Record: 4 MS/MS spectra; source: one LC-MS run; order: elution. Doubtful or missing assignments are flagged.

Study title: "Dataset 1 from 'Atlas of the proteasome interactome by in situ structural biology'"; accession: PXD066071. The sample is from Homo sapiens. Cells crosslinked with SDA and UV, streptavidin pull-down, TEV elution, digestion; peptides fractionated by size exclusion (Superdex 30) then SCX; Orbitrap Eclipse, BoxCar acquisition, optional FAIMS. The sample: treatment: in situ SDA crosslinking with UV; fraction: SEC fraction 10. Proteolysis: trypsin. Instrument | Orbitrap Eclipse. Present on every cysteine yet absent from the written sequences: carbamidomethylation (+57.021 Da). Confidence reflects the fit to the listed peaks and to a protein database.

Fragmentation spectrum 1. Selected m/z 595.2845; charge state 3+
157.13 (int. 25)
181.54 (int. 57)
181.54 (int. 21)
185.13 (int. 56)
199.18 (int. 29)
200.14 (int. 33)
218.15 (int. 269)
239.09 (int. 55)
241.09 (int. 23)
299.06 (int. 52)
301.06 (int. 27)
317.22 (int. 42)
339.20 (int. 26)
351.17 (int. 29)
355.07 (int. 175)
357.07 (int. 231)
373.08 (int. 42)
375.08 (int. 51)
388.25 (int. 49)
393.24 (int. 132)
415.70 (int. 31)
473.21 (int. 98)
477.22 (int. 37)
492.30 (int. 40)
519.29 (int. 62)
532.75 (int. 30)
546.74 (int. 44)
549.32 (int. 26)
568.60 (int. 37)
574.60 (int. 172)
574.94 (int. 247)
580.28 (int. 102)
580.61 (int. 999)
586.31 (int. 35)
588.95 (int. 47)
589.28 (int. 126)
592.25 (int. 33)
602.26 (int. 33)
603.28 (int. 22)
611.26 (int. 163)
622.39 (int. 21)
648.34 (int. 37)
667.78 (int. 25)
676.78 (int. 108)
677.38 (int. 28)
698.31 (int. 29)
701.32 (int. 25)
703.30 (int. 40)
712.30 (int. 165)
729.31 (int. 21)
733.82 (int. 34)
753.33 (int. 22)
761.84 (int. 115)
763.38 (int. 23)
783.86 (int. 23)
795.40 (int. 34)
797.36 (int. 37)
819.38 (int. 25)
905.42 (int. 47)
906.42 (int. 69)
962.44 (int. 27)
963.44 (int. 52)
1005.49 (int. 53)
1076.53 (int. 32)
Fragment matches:
* 218.15 = y2
* 317.22 = y3
* 388.25 = y4
* 519.29 = y5
* 648.34 = y6
* 795.40 = y7
* 393.24 = b3
* 492.30 = b4
* 783.86 = b13++
* 200.14 = y2-H2O
* 589.28 = parent-H2O+++
Assignment: RVHVTQEDFEMAVAK plus an aluminium ion in place of three protons (+23.958 Da), site not determined, probability 0.90

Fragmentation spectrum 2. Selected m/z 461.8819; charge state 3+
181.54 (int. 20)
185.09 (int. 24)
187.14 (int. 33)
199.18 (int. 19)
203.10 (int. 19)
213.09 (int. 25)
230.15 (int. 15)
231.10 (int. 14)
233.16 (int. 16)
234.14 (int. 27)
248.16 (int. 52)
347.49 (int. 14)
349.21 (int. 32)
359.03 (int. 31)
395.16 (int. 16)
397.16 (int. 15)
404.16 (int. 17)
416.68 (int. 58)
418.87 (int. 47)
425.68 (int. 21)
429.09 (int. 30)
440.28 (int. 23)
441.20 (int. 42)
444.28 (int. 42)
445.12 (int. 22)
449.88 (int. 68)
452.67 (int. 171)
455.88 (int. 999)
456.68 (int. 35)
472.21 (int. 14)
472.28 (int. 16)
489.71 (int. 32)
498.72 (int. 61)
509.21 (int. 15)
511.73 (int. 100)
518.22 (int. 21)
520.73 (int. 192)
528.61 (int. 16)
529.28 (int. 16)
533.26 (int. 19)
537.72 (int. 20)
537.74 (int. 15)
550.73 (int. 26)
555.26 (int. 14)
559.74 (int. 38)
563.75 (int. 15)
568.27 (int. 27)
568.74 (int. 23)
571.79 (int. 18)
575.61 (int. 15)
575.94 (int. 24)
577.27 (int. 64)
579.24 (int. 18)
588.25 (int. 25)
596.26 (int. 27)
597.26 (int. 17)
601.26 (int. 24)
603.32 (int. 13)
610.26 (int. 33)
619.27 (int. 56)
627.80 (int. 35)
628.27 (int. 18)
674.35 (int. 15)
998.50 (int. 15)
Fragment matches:
* 248.16 = y2
* 349.21 = y3
* 472.21 = y8++
* 520.73 = y9++
* 347.49 = y9+++
* 577.27 = y10++
* 627.80 = y11++
* 418.87 = y11+++
* 231.10 = b2
* 230.15 = y2-H2O
* 444.28 = y4-H2O
* 511.73 = y9-H2O++
* 568.27 = y10-H2O++
* 213.09 = b2-H2O
* 203.10 = a2
* 455.88 = parent-H2O+++
Assignment: ETLPAEQDLTTK with a calcium ion in place of two protons (+37.947 Da) (unlocalised), probability 0.90

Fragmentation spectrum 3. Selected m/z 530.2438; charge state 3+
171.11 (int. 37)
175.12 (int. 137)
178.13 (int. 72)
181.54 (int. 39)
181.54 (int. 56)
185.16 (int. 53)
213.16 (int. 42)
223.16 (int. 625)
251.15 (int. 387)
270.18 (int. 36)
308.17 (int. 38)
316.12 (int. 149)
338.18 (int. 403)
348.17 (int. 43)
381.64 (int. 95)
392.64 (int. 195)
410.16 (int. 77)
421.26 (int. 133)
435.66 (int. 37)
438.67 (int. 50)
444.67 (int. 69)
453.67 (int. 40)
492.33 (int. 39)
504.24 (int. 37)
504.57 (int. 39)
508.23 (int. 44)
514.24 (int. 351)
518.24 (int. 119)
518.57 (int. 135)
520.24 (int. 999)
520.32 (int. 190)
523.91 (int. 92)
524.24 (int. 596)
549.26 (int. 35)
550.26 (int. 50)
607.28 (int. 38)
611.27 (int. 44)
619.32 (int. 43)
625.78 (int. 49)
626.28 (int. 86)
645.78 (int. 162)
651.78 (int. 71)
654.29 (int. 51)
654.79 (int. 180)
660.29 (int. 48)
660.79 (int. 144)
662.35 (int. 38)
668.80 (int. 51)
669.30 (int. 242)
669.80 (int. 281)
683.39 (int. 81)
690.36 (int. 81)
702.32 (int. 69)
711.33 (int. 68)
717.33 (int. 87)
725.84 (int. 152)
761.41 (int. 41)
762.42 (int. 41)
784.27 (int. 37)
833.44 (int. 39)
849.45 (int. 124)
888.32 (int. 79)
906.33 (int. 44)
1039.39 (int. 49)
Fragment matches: -
Assignment: no confident match

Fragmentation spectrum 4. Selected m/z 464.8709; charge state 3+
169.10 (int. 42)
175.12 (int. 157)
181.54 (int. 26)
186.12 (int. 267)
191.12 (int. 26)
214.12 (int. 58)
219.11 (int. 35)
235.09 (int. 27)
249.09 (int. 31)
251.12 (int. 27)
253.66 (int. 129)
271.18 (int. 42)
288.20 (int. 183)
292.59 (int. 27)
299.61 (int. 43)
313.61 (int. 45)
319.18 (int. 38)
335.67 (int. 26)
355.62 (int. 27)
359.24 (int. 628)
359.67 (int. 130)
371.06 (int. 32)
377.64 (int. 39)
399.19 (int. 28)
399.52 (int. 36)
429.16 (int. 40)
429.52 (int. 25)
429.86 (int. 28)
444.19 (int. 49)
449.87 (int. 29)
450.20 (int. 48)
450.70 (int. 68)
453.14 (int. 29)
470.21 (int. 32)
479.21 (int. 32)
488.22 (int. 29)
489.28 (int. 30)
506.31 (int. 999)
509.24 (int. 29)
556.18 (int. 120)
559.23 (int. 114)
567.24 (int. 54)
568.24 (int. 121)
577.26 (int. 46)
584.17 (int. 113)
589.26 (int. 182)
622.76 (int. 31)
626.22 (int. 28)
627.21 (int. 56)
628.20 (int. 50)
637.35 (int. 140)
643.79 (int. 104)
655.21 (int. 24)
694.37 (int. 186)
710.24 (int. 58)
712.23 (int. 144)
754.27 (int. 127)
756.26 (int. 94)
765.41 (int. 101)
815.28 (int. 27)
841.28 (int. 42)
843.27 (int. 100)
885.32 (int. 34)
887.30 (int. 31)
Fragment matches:
* 175.12 = y1
* 288.20 = y2
* 359.24 = y3
* 506.31 = y4
* 253.66 = y4++
* 637.35 = y5
* 319.18 = y5++
* 694.37 = y6
* 765.41 = y7
* 214.12 = b2
* 628.20 = b5
* 756.26 = b7
* 887.30 = b8
* 271.18 = y2-NH3
* 489.28 = y4-NH3
* 450.70 = y8-H2O++
* 186.12 = a2
* 191.12 = internal-FA-CO
* 219.11 = internal-FA
Assignment: NVCTEAGMFAIR plus an aluminium ion in place of three protons (+23.958 Da), site not determined, probability 0.90